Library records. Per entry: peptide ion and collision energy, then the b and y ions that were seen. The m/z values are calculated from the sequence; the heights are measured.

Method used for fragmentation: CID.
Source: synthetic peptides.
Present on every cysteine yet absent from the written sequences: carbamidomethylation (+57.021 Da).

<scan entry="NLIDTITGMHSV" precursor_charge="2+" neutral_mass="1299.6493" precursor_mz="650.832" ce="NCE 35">
<mz_values>205.118 228.134 316.147 341.218 342.177 423.213 456.245 473.218 530.239 537.268 557.293 592.292 593.810 631.287 670.377 744.371 771.425 828.446 845.419 959.487 960.445 1073.530 1096.546 1183.578</mz_values>
<intensity_values>3 23 4 42 30 13 14 13 53 33 24 100 13 71 16 14 20 8 25 20 87 85 12 2</intensity_values>
<ion>"y2" "b2" "y6^2" "b3" "y3" "y8^2" "b4" "y4" "y5" "y10^2" "b5" "b11^2" "y11^2" "y6" "b6" "y7" "b7" "b8" "y8" "b9" "y9" "y10" "b10" "b11"</ion>
</scan>

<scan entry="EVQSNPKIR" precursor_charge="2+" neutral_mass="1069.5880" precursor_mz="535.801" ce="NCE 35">
<mz_values>175.119 229.118 257.179 288.203 314.200 357.177 357.716 416.298 421.746 448.745 471.280 513.351 558.252 627.394 714.426 842.484 896.484</mz_values>
<intensity_values>22 2 1 6 3 6 6 2 36 3 27 100 3 9 28 14 40</intensity_values>
<ion>"y1" "b2" "y4^2" "y2" "y5^2" "b3" "y6^2" "y3" "y7^2" "b8^2" "y8^2" "y4" "b5" "y5" "y6" "y7" "b8"</ion>
</scan>

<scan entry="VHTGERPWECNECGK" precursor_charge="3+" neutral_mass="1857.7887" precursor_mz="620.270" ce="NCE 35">
<mz_values>198.106 204.134 237.135 247.107 304.129 338.182 340.677 364.165 384.144 389.204 395.204 448.665 482.243 493.208 524.246 546.765 590.232 607.250 626.780 668.282 680.347 683.802 748.323 761.314 767.281 777.400 811.838 828.338 856.849 880.367 896.324 963.480 1082.403 1092.522 1179.456 1335.557 1366.596</mz_values>
<intensity_values>1 1 15 1 1 2 1 6 1 1 1 1 1 2 1 22 10 7 1 3 1 2 4 31 4 1 100 2 3 3 1 1 1 4 1 1 1</intensity_values>
<ion>"b4^2" "y2" "b2" "y4^2" "y5^2" "b3" "b6^2" "y3" "y6^2" "b7^2" "b4" "y7^2" "b8^2" "y4" "b5" "b9^2" "y9^2" "y5" "b10^2" "y10^2" "b6" "b11^2" "b12^2" "y12^2" "y6" "b7" "y13^2" "b13^2" "b14^2" "y14^2" "y7" "b8" "y8" "b9" "y9" "y10" "b11"</ion>
</scan>

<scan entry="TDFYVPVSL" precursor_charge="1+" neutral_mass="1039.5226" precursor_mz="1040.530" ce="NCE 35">
<mz_values>318.202 364.150 415.255 514.324 527.214 626.282 677.387 723.335 822.403 824.455 909.435 939.482</mz_values>
<intensity_values>1 2 100 6 6 41 3 5 25 2 23 1</intensity_values>
<ion>"y3" "b3" "y4" "y5" "b4" "b5" "y6" "b6" "b7" "y7" "b8" "y8"</ion>
</scan>

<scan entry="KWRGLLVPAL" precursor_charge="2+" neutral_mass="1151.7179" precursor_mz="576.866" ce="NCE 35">
<mz_values>203.139 300.192 315.182 377.740 399.260 419.779 427.274 471.283 475.800 511.319 512.819 528.304 625.428 641.388 682.450 754.472 838.551 853.541 950.593 1021.631 1024.630</mz_values>
<intensity_values>1 41 1 1 4 1 5 1 9 21 1 1 1 1 1 6 1 100 1 1 5</intensity_values>
<ion>"y2" "y3" "b2" "b6^2" "y4" "y8^2" "b7^2" "b3" "b8^2" "b9^2" "y9^2" "b4" "y6" "b5" "y7" "b6" "y8" "b7" "b8" "b9" "y9"</ion>
</scan>

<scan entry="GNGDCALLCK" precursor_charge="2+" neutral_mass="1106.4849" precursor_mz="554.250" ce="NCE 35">
<mz_values>172.072 229.093 307.143 344.120 382.693 420.228 440.207 468.717 504.151 525.739 533.312 575.188 604.349 688.272 764.379 801.356 879.406 936.428 961.387</mz_values>
<intensity_values>6 5 59 13 4 100 6 35 12 8 44 7 29 17 41 20 14 45 16</intensity_values>
<ion>"b2" "b3" "y2" "b4" "y6^2" "y3" "y7^2" "y8^2" "b5" "y9^2" "y4" "b6" "y5" "b7" "y6" "b8" "y7" "y8" "b9"</ion>
</scan>